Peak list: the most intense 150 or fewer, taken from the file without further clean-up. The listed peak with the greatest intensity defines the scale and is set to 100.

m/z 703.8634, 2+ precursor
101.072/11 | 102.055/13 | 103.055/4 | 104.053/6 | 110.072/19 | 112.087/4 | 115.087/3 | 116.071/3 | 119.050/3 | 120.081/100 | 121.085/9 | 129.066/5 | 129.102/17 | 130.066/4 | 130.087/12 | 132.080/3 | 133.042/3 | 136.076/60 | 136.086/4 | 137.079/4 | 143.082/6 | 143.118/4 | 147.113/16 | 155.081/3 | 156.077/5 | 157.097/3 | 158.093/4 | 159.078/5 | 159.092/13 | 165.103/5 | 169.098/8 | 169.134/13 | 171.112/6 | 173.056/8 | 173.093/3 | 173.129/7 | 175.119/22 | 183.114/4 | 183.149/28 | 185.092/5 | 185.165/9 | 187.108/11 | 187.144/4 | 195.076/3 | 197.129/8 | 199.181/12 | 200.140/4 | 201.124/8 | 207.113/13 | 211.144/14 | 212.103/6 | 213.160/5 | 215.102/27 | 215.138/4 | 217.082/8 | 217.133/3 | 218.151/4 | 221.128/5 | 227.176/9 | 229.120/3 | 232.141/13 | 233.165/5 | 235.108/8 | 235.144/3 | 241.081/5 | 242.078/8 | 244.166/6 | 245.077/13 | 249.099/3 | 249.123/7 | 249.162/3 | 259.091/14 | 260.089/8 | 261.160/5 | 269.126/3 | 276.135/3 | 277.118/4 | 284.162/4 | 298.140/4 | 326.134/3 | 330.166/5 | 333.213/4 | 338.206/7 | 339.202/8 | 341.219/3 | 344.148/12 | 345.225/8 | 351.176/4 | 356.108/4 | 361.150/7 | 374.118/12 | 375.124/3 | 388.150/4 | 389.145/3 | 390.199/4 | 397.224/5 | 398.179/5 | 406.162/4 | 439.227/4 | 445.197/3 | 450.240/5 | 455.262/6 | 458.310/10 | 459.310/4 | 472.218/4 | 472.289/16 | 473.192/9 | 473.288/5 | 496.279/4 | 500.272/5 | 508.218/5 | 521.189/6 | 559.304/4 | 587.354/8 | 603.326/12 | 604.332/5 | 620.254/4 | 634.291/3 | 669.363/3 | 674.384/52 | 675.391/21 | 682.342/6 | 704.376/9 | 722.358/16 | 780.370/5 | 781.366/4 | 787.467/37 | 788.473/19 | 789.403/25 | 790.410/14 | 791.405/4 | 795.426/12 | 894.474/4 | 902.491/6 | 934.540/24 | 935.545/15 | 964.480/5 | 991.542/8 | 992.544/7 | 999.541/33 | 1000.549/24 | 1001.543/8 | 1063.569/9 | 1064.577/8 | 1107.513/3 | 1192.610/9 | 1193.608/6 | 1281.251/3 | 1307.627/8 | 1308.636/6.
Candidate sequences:
- VDEEFISEIIGR [high, 99%]
Precursor mass error: +2.4 ppm
Bonds covered: 11 of 11
Neutral mass: 1405.712 Da
Peak assignments:
immonium E: 102.055
immonium R-NH3: 112.087
immonium F: 120.081
immonium F M+1: 121.085
y1-NH3: 158.093
y1: 175.119
a2: 187.108
b2: 215.102
y2: 232.141
b3-H2O: 326.134
internal ISE: 330.166
b3: 344.148
y3: 345.225
internal DEE-H2O: 356.108
internal DEE: 374.118
internal DEE M+1: 375.124
internal EEF-H2O: 388.150
internal EEF: 406.162
y4: 458.310
y4 M+1: 459.310
b4: 473.192
internal DEEF: 521.189
y5: 587.354
b5: 620.254
y6: 674.384
y6 M+1: 675.391
y7: 787.467
y7 M+1: 788.473
y8: 934.540
y8 M+1: 935.545
y9: 1063.569
y9 M+1: 1064.577
y10: 1192.610
y10 M+1: 1193.608
y11: 1307.627
y11 M+1: 1308.636

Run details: Proteolysis: trypsin. Note that fragmentation was by HCD.